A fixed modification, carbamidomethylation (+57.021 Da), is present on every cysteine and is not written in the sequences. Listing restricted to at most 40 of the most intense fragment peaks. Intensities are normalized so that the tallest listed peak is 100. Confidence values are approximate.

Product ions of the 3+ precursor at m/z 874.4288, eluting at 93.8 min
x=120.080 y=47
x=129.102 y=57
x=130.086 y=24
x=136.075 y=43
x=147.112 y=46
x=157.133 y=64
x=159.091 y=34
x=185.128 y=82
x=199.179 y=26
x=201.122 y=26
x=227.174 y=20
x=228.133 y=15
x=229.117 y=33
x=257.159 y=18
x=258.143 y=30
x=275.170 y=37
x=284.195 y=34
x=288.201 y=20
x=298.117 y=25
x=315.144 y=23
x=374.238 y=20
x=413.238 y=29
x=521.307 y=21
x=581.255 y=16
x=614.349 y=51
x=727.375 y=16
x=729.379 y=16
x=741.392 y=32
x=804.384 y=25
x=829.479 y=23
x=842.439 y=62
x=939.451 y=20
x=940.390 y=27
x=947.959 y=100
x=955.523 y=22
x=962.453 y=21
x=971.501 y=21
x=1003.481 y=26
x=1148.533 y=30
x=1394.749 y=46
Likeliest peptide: ALVEWQPPKDDGNSEITGYFVQK (firm)
Modified residues: none
Chemical formula: C119H177N29O38
Calculated monoisotopic mass: 2620.2809 Da
Mass error: -6.2 ppm
Intensity explained: 72%
Bond coverage: 11 of 22
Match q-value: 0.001
Species: Mus musculus
Precursor neutral mass: 2620.265 Da
Specificity: one end was not made by the enzyme
Residues the ladder does not order: A1-L2, W5-Q6, P7-E15, G18-Y19
Peak assignments: 147.112 [y1 +K], 275.170 [y2 +Q], 374.238 [y3 +V], 521.307 [y4 +F], 741.392 [y6 +GY], 842.439 [y7 +T], 955.523 [y8 +I], 947.959 [y17++], 185.128 [b2 +AL], 284.195 [b3 +V], 413.238 [b4 +E], 727.375 [b6 +WQ], 129.102 [y1-H2O], 130.086 [y1-NH3], 257.159 [y2-H2O], 258.143 [y2-NH3], 939.451 [y17-NH3++], 1003.481 [y18-NH3++], 157.133 [a2], 201.122 [VE-CO internal], 228.133 [VQ internal], 229.117 [VE internal], 315.144 [WQ internal], 120.080 [immonium F], 136.075 [immonium Y], 159.091 [immonium W]

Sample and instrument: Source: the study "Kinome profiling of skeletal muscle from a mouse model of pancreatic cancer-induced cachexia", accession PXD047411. The analysed material came from Mus musculus. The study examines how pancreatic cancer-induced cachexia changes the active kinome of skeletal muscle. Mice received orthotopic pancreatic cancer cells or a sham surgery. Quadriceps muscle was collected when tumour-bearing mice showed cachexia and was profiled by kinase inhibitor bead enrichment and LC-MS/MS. Quadriceps lysate (1 mg protein) enriched on multiplexed kinase inhibitor beads, then reduced, alkylated and digested with trypsin; C18 cleanup; nanoLC C18 120-min gradient; Orbitrap data-dependent acquisition with HCD. The sample: strain: C57BL/6J; material: quadriceps muscle; extract: multiplexed kinase inhibitor bead enrichment. The protease used was trypsin. Fragment spectra were generated by HCD and measured on Q Exactive HF.